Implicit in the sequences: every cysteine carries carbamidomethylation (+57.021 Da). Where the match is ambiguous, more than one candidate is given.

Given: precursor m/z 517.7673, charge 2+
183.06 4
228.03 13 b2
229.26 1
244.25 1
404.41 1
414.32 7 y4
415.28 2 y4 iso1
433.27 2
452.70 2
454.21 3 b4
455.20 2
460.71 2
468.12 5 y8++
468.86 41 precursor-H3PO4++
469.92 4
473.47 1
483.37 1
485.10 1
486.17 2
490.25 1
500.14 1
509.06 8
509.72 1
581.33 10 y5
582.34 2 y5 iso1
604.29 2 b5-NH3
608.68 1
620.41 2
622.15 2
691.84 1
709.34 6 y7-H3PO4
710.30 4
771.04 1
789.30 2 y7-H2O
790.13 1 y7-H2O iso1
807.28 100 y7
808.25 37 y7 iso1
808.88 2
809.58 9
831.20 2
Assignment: VKPES(ph)PIGK
Confidence in the match: 0.99
Matched intensity: 80%
From protein: Fanconi anemia group J protein homolog (Brip1, Q5SXJ3)
Organism: Mus musculus
Measured neutral mass: 1033.520 Da
Residues the ladder does not order: P3-E4, P6-K9

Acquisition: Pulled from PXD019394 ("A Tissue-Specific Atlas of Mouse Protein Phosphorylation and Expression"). The specimen is from Mus musculus. Peptides were produced with trypsin as the protease. Instrument: LTQ Orbitrap; fragmentation: CID. Expect fragment mass errors of up to 0.5 m/z.